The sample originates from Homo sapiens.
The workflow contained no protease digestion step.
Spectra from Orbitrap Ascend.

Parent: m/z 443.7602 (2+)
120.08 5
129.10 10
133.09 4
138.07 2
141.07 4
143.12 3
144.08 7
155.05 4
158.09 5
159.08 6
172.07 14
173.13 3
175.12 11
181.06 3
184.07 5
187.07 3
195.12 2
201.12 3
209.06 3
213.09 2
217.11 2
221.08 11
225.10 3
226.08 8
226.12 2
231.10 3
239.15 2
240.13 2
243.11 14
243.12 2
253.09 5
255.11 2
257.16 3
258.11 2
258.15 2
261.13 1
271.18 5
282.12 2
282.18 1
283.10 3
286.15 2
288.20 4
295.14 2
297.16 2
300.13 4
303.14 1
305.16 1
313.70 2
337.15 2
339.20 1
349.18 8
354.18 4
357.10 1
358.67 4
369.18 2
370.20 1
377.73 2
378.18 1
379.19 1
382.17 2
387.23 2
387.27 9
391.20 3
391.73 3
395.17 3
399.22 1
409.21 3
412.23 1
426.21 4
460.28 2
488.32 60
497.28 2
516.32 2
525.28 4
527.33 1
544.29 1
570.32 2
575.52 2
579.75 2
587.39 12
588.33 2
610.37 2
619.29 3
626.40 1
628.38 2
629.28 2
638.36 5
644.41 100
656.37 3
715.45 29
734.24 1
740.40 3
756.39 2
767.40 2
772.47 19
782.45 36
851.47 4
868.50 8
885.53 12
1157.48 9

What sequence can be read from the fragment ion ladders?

From precursor m/z 443.7602 and charge 2+, the neutral mass comes to 885.506 Da.

Stepping through the y ions from the C-terminus, beginning from water plus a proton (19.018):
y1 175.12: +156.10 = R
y2 288.20: +113.08 = L/I
y3 387.27: +99.07 = V
y4 488.32: +101.05 = T
y5 587.39: +99.07 = V
y6 644.41: +57.02 = G
y7 715.45: +71.04 = A
y8 772.47: +57.02 = G
The whole peptide (MH+) lies 114.04 above the last y ion, matching N

The b series goes from the N-terminus, and its starting value is a proton (1.007):
b2 172.07: +171.06 = a gap that may be G + N (this step gives no order)
b3 243.11: +71.04 = A
b4 300.13: +57.02 = G

The matched sequence, NGAGVTVLR, has a theoretical mass of 885.503 Da. The masses do not tell L from I, so that choice is not read from the ladders.

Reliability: very strong
Peak annotations:
644.41	y6+
488.32	y4+
715.45	y7+
772.47	y8+
243.11	b3+
172.07	b2+
587.39	y5+
175.12	y1+
387.27	y3+
226.08	b3-NH3+
144.08	a2+
271.18	y2-NH3+
158.09	y1-NH3+
288.20	y2+
155.05	b2-NH3+
300.13	b4+
283.10	b4-NH3+
173.13	internal-VT-CO
201.12	internal-VT
225.10	b3-H2O+
240.13	internal-GVT-H2O
313.70	y6-H2O++
382.17	b5-NH3+
258.15	internal-GVT
282.12	b4-H2O+
377.73	y8-H2O++
626.40	y6-H2O+